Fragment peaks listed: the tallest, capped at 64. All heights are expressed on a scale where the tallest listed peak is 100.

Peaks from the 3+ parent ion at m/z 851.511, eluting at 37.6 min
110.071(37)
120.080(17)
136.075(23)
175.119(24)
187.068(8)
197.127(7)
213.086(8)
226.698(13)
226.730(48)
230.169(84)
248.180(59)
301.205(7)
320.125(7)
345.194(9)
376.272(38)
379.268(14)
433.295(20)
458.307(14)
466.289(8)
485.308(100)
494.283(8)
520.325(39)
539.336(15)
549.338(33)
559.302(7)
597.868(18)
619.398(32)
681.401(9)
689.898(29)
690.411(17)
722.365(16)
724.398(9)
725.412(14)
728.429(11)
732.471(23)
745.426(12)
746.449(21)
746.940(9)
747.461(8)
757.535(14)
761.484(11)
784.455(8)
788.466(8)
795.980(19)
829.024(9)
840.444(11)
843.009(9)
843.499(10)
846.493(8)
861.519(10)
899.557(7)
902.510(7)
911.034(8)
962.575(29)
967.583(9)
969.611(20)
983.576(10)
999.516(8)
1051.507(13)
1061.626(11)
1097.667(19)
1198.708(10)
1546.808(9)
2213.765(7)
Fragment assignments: 213.086 -> internal PD, 230.169 -> intact tag, 301.205 -> b1, 376.272 -> y1, 379.268 -> b3^2+, 433.295 -> y2, 485.308 -> b5^2+, 520.325 -> y3, 549.338 -> b6^2+, 597.868 -> b7^2+, 619.398 -> y4, 681.401 -> b9-NH3^2+, 689.898 -> b9^2+, 690.411 -> b9^2+ isotope, 728.429 -> y12^2+, 732.471 -> y5, 746.449 -> b10^2+, 746.940 -> b10^2+ isotope, 757.535 -> b3, 795.980 -> b11^2+, 843.499 -> y6-H2O, 846.493 -> b12^2+, 861.519 -> y6, 902.510 -> b13-NH3^2+, 911.034 -> b13^2+, 962.575 -> y7, 967.583 -> b14^2+, 969.611 -> b5, 1061.626 -> y8, 1097.667 -> b6
Top hit: [TMT6plex]-AVK[TMT6plex]PDQPPSIVTELVSGK[TMT6plex]
Probability correct: 99%
PTMs: a TMT 6/10/11-plex tag on the N-terminus, a TMT 6/10/11-plex tag on K3 and a TMT 6/10/11-plex tag on K18 | Elemental formula: C107[13C]12H201N24[15N]3O33 | Calculated monoisotopic mass: 2551.5194 Da | Intensity explained: 58% | Bond coverage: 14 of 17 | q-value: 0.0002 | Order not fixed by the main ion series: V2-K3, P4-D5, P8-S9

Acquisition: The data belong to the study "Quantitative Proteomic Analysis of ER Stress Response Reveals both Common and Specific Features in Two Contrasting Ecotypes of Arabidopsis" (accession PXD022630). Organism of origin: Arabidopsis thaliana. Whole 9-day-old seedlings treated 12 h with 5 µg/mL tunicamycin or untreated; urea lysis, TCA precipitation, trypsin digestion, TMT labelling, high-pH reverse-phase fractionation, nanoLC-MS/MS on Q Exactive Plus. Recorded for this sample: material: whole seedlings. Cleaved with trypsin. Fragment ions were generated by HCD.